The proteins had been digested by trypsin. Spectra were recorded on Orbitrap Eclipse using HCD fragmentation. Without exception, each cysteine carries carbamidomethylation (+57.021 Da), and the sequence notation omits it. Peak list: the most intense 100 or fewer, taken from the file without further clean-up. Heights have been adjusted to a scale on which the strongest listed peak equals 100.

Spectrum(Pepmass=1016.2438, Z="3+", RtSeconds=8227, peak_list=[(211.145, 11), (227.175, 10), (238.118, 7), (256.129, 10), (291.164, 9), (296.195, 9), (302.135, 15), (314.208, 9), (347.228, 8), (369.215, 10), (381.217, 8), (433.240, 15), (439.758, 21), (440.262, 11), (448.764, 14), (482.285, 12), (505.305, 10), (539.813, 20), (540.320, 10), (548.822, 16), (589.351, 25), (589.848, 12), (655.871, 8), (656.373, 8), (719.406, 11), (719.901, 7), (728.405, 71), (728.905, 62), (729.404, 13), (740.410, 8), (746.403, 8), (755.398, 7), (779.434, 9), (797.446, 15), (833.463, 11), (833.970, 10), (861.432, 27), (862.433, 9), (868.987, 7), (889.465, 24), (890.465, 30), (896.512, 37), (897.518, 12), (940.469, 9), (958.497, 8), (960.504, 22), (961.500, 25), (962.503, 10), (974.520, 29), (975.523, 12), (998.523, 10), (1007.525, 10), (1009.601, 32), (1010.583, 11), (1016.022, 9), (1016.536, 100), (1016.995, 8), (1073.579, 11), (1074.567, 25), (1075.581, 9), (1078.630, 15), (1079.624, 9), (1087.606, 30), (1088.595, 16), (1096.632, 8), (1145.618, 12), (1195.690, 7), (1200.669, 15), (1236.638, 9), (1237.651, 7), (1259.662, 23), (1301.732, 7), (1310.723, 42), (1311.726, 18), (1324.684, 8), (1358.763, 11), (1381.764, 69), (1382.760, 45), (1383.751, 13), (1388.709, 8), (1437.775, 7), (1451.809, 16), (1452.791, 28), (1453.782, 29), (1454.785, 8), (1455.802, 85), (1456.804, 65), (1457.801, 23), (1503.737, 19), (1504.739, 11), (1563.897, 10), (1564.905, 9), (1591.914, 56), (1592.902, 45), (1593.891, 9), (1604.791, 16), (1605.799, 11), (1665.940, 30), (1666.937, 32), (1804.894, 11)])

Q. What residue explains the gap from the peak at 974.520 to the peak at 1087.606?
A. The match is leucine or isoleucine (L/I): gap 113.086, residue mass 113.084.

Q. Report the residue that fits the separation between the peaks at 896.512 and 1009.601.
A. The spacing of 113.089 matches leucine or isoleucine (L/I), whose residue mass is 113.084.

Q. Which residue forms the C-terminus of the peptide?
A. Lysine, i.e. K.

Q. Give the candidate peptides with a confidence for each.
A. RLPDLTTVISVDAPLPGTLLLDDVVAAGSK
Confidence: 0.90

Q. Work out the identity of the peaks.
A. 291.164 -> y3, 433.240 -> y5, 746.403 -> y8, 861.432 -> y9, 974.520 -> y10, 1087.606 -> y11, 1200.669 -> y12, 1301.732 -> y13, 1358.763 -> y14, 1455.802 -> y15, 728.405 -> y15²⁺, 1665.940 -> y17, 833.463 -> y17²⁺, 868.987 -> y18²⁺, 797.446 -> b7, 896.512 -> b8, 448.764 -> b8²⁺, 1009.601 -> b9, 505.305 -> b9²⁺, 1096.632 -> b10, 548.822 -> b10²⁺, 1195.690 -> b11, 1310.723 -> b12, 655.871 -> b12²⁺, 1381.764 -> b13, 1591.914 -> b15, 1437.775 -> y15-H2O, 719.406 -> y15-H2O²⁺, 779.434 -> b7-H2O, 439.758 -> b8-H2O²⁺, 1078.630 -> b10-H2O, 539.813 -> b10-H2O²⁺, 589.351 -> b11-H2O²⁺, 1563.897 -> a15, 1010.583 -> prec-NH3³⁺, 211.145 -> internal LP, 238.118 -> internal PGT-H2O, 256.129 -> internal PGT, 302.135 -> internal SVD, 369.215 -> internal LPGT, 440.262 -> b8-H2O²⁺ isotope, 589.848 -> b11-H2O²⁺ isotope, 656.373 -> b12²⁺ isotope, 719.901 -> y15-H2O²⁺ isotope, 728.905 -> y15²⁺ isotope, 729.404 -> y15²⁺ 2nd isotope, 833.970 -> y17²⁺ isotope, 862.433 -> y9 isotope, 897.518 -> b8 isotope, 975.523 -> y10 isotope, 1079.624 -> b10-H2O isotope, 1311.726 -> b12 isotope, 1382.760 -> b13 isotope, 1456.804 -> y15 isotope, 1457.801 -> y15 2nd isotope, 1564.905 -> a15 isotope, 1666.937 -> y17 isotope
Likely co-fragmented peptide: LISLTDENALAGNEELTVK, 2+, precursor 1015.54. Ions: 227.175 -> b2, 314.208 -> b3, 347.228 -> y3, 889.465 -> y8, 960.504 -> y9, 1073.579 -> y10